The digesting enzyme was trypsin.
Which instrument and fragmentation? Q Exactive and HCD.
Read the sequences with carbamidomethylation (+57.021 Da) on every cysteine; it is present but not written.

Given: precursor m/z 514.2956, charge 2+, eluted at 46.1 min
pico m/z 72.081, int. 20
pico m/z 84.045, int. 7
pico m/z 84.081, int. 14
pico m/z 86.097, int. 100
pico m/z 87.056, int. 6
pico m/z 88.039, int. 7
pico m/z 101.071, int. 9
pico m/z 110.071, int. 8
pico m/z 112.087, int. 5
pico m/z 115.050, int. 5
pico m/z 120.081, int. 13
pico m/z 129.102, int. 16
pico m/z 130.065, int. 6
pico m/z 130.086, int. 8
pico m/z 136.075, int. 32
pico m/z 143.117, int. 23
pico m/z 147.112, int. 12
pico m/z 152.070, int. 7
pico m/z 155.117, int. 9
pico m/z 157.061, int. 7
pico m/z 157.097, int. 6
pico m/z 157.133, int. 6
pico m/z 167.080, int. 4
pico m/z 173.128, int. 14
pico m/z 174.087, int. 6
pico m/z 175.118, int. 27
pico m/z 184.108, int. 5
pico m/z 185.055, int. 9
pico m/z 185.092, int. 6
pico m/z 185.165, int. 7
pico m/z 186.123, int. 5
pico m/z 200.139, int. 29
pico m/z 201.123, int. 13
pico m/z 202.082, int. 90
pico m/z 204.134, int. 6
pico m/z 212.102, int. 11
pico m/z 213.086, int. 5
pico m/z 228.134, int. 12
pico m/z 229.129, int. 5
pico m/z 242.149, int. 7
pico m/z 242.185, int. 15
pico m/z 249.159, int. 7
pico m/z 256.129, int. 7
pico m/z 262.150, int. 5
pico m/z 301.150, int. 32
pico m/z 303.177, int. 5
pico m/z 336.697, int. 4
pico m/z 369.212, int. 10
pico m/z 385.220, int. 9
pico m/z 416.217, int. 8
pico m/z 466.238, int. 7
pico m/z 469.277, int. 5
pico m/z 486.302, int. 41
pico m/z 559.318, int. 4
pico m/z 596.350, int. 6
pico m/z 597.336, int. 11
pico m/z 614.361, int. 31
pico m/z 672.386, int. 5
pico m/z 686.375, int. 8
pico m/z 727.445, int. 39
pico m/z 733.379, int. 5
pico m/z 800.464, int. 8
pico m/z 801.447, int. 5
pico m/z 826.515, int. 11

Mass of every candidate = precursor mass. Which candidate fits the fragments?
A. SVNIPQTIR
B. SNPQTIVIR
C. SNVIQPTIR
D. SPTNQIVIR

C: SNVIQPTIR. Matching b and y ions: 4 for A, 3 for B, 7 for C and 2 for D.

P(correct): 99%
Fragment ions: 86.097 -> immonium L/I | 202.082 -> b_2 | 486.302 -> y_4 | 727.445 -> y_6 | 301.150 -> b_3 | 614.361 -> y_5 | 175.118 -> y_1 | 72.081 -> immonium V | 826.515 -> y_7 | 597.336 -> y_5-NH3 | 185.055 -> b_2-NH3 | 101.071 -> immonium Q | 84.045 -> immonium Q-NH3 | 242.149 -> internal IQ | 596.350 -> y_5-H2O | 174.087 -> a_2 | 87.056 -> immonium N | 469.277 -> y_4-NH3 | 112.087 -> immonium R-NH3